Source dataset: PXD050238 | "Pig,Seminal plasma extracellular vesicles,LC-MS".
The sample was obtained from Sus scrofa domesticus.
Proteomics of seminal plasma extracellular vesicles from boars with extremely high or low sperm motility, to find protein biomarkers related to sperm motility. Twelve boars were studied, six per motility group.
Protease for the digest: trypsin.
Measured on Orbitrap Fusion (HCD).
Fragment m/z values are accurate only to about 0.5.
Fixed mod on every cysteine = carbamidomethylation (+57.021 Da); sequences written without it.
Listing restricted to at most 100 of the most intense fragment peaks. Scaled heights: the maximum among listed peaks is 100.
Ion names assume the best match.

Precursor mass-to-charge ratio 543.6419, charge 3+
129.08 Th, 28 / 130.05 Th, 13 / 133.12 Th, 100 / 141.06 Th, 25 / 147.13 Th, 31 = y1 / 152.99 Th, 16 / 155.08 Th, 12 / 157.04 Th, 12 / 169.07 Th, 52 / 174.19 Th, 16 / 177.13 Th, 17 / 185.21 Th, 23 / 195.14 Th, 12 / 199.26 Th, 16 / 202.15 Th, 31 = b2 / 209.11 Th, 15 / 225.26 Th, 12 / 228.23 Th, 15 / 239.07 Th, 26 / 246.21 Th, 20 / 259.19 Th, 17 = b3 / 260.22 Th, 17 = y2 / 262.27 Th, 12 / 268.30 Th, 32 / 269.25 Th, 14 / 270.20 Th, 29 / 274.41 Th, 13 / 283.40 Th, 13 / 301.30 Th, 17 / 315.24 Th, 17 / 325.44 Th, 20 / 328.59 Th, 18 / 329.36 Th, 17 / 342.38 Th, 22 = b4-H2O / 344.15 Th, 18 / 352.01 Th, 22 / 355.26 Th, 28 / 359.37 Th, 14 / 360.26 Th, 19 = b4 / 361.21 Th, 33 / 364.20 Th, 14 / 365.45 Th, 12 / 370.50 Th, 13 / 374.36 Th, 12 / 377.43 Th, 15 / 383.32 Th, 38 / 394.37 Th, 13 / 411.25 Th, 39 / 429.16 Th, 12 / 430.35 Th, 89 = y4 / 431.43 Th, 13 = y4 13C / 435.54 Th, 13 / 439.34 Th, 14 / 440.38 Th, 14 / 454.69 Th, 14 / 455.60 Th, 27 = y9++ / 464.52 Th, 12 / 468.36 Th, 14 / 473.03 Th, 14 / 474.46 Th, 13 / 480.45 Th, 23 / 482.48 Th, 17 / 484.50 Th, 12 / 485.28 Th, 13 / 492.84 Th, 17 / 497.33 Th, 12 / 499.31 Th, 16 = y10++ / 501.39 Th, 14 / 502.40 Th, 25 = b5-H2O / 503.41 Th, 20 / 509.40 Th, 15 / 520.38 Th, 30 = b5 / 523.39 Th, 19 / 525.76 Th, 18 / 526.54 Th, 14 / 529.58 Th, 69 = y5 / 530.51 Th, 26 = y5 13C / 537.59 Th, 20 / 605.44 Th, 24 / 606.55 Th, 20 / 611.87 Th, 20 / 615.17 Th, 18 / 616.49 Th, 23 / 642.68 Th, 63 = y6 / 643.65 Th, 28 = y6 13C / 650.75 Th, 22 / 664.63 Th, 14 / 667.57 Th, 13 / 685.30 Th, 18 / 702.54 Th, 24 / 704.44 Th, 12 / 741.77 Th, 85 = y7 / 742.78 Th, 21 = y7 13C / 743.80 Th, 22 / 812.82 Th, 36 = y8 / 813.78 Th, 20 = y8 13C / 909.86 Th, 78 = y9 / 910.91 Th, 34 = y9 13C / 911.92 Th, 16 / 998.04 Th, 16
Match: NSGTCLSPAVIVGLLK 0.99
Modifications: only the fixed ones
Formula: C71H125N19O22S
Calculated mass: 1627.8967 Da
Precursor mass error: +4.4 ppm
Cleavages seen: 13 of 15
Neutral mass: 1627.904 Da